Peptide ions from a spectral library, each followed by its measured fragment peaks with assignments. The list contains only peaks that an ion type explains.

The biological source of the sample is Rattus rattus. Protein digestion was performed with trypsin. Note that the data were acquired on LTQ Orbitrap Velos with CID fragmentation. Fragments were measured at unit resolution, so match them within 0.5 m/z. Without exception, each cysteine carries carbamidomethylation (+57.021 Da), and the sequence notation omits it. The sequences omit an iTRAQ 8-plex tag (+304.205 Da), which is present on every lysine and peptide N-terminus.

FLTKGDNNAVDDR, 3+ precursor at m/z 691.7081
<pre>
976.45(6) <y_9 isotope>
975.48(13) <y_9>
950.30(28) <b_12^2>
892.77(100) <b_11^2>
883.82(10) <b_11-H2O^2>
834.85(8) <b_10^2>
811.67(25) <y_12^2>
804.45(16) <y_7 isotope>
803.41(45) <y_7>
785.38(12) <b_9^2 or y_7-H2O>
755.24(16) <y_11^2>
750.34(8) <b_8^2>
704.80(18) <y_10^2>
648.46(72) <b_3-H2O>
635.83(33) <b_6^2>
627.20(21) <b_6-H2O^2>
575.46(5) <y_5>
565.46(14) <b_2>
453.41(5) <b_1 isotope>
452.38(28) <b_1>
290.23(54) <y_2>
</pre>
Conf.: very strong

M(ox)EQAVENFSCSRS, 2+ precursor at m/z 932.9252
<pre>
1414.55(31) <y_12 isotope>
1413.61(47) <y_12>
1285.53(28) <y_11 isotope>
1284.54(48) <y_11>
1157.55(29) <y_10 isotope>
1156.54(52) <y_10>
1122.63(12) <b_7>
1086.49(21) <y_9 isotope>
1085.52(42) <y_9>
1008.63(31) <b_6>
987.48(34) <y_8 isotope>
986.46(76) <y_8>
879.59(37) <b_5>
858.30(54) <y_7 isotope>
857.44(100) <y_7>
743.36(23) <y_6>
596.35(30) <y_5>
</pre>
Conf.: very strong